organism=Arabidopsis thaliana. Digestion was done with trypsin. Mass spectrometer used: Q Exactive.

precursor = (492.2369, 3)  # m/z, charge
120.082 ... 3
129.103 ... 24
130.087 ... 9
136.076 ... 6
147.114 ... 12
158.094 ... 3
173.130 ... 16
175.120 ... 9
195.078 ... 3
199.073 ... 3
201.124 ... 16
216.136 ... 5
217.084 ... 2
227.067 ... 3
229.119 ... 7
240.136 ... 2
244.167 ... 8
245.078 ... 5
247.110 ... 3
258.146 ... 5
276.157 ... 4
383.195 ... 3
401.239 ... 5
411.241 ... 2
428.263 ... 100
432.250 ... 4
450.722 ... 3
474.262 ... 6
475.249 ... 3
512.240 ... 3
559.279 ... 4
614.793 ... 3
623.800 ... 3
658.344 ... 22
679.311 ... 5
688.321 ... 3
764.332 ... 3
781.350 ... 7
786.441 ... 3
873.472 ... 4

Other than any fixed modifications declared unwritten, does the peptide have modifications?
Modifications to report: none.

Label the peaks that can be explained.
147.114  y1
276.157  y2
432.250  y4
658.344  y6
786.441  y7
873.472  y8
559.279  y10^2+
623.800  y11^2+
688.321  y12^2+
229.119  b2
129.103  y1-18
130.087  y1-17
258.146  y2-18
614.793  y11-18^2+
679.311  y12-18^2+
201.124  a2
383.195  internal PEGV
512.240  internal PEGVE

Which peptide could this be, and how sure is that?
VEEDESKPEGVEK 99%